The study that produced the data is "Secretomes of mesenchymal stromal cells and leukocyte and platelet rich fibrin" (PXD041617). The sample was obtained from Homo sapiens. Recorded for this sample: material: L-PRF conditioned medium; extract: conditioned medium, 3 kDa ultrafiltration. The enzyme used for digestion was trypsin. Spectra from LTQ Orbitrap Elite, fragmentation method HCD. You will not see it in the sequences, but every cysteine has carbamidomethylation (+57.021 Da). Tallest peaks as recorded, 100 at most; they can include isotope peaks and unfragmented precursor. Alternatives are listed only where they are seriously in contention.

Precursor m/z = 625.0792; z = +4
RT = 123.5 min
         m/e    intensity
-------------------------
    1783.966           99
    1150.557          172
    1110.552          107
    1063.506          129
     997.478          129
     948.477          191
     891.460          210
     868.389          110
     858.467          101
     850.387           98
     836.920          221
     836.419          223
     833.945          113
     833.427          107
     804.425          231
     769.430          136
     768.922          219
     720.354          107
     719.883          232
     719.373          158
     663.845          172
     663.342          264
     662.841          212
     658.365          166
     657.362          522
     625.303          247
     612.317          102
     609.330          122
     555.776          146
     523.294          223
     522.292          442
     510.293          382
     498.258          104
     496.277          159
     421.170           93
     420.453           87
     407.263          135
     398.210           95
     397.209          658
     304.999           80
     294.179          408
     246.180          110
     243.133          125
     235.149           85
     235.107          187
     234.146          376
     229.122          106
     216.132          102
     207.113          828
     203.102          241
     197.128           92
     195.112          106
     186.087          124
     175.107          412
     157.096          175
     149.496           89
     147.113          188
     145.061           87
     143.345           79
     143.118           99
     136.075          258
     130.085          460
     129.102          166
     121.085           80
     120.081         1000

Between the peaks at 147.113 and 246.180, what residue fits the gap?
Observed 99.067, residue mass 99.068, matched to valine (V).

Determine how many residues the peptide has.
It has 22 residues.

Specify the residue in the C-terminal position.
Lysine (K)

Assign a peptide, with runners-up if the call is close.
SFEGLGQLEVLTLDHNQLQEVK
Chance of being right: 0.99
Alternatives: none

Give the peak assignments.
120.081 immonium F; 121.085 immonium F isotope; 129.102 y(1)-H2O; 130.085 y(1)-NH3; 147.113 y(1); 207.113 a(2); 235.107 b(2); 246.180 y(2); 421.170 b(4); 498.258 y(8)++; 555.776 y(9)++; 612.317 y(10)++; 662.841 y(11)++; 663.342 y(11)++ isotope; 663.845 y(11)++ 2nd isotope; 719.373 y(12)++; 768.922 y(13)++; 769.430 y(13)++ isotope; 833.427 y(14)++; 858.467 y(7); 1110.552 y(9)

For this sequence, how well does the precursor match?
+0.7 ppm, based on a calculated m/z of 625.0788.

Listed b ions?
b2 and b4.

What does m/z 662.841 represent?
The peak at m/z 662.841 is the ion y(11)++, which here means the last 11 residues (TLDHNQLQEVK), charge 2+.